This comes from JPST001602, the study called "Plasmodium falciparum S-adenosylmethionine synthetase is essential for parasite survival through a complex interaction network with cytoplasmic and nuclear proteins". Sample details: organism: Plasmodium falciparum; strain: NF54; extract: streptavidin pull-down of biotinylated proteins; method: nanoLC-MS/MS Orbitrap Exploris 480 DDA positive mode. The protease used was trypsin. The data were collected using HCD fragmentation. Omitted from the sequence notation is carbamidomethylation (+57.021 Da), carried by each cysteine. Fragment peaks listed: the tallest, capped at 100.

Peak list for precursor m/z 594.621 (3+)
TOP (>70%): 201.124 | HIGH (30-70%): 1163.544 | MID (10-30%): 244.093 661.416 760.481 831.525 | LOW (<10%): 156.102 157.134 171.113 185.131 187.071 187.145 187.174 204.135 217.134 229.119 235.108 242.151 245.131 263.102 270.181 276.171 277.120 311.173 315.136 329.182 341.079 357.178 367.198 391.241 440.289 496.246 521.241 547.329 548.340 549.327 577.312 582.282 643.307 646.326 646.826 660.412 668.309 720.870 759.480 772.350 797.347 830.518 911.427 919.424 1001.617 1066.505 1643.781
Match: DIDFKPFFEFEYGK
How sure: 99%
Modified residues: none
Cleavages seen: 10 of 13
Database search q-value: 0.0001
Neutral mass: 1780.841 Da
Ions assigned:
a2	201.124
y2	204.135
PF-CO internal	217.134
b2	229.119
DF-CO internal	235.108
PF internal	245.131
DF internal	263.102
FK internal	276.171
FE internal	277.120
y3	367.198
y4	496.246
PFFE internal	521.241
y9++	582.282
y5	643.307
y10++	646.326
PFFEF internal	668.309
y6	772.350
y7	919.424
y8	1066.505
y9	1163.544
Another precursor seems to contribute: ADGLAVIGVLMK [z=2] - b2 187.071, b3 244.093, b4 357.178, y3 391.241, y5 547.329, y6 660.412, y7 759.480, y8 830.518